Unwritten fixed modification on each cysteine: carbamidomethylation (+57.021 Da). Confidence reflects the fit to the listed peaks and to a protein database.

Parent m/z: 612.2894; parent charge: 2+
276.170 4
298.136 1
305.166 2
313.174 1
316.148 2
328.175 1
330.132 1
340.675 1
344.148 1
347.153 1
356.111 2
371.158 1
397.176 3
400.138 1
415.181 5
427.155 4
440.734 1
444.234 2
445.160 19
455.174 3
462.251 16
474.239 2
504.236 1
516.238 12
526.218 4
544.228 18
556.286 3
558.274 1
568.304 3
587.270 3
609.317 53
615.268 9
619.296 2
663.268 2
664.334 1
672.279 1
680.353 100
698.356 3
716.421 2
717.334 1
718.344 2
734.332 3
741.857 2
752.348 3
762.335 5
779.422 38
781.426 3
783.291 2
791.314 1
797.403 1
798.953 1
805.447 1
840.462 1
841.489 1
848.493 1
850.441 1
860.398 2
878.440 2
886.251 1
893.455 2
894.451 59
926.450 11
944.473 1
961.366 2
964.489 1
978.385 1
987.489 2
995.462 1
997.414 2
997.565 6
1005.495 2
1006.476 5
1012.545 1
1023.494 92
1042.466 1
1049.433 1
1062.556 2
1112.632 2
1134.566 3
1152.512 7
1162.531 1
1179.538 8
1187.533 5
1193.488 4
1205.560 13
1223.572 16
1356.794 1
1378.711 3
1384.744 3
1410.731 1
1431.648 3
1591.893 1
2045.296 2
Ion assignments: {"y2 +TR": 276.170, "y3 +W": 462.251, "y4 +F": 609.317, "y5 +A": 680.353, "y5++": 340.675, "y6 +V": 779.422, "y7 +D": 894.451, "y8 +E": 1023.494, "b3 +AEE": 330.132, "b4 +D": 445.160, "b5 +V": 544.228, "b6 +A": 615.268, "b7 +F": 762.335, "y3-H2O": 444.234, "y8-H2O": 1005.495, "y8-NH3": 1006.476, "b4-H2O": 427.155, "b5-H2O": 526.218, "a6": 587.270, "p": 1223.572, "internal EDV": 344.148, "internal EDVA": 415.181}
Likeliest peptide: AEEDVAFWTR (prob. 99%)
Modified residues: none
Calculated mass: 1222.5619 Da
Precursor mass error: +2.0 ppm
Explained intensity: 72%
Backbone bonds with an ion: 7 of 9
Neutral mass: 1222.564 Da

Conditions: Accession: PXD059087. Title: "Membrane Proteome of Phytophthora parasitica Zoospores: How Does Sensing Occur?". This sample is of Phytophthora nicotianae origin. The protease used was trypsin. The instrument used was timsTOF Pro.